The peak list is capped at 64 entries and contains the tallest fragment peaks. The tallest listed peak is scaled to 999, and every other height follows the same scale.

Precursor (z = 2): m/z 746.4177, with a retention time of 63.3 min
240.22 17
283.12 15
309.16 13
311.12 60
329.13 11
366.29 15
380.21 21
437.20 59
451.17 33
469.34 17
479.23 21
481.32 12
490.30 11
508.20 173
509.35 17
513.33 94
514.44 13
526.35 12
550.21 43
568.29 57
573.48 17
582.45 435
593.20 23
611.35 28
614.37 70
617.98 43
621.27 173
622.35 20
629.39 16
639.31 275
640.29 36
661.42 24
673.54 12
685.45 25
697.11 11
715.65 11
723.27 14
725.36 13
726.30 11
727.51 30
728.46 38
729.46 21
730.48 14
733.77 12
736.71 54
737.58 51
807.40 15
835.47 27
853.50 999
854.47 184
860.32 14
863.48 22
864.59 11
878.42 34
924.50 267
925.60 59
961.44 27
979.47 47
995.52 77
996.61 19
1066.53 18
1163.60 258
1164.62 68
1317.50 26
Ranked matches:
1. GISAPAAVPAATPAAAR	0.99
Precursor error: +0.2 ppm | Bonds covered: 7 of 16 | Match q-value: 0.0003 | Residues the ladder does not order: G1-I2, P5-A6, V8-P9, A11-R17
Assigned peaks: 311.12: b4-H2O; 479.23: b6-H2O; 550.21: b7-H2O; 582.45: y13²⁺; 617.98: y14²⁺; 639.31: y7-H2O or a8; 661.42: y15²⁺; 728.46: y8; 729.46: y8 isotope; 835.47: b10; 878.42: a11; 924.50: y10; 925.60: y10 isotope; 979.47: a12; 995.52: y11; 996.61: y11 isotope; 1163.60: y13; 1164.62: y13 isotope

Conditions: Digested with trypsin. Spectra were acquired by CID fragmentation; the instrument was LTQ Orbitrap. Fragments were measured at unit resolution, so match them within 0.5 m/z.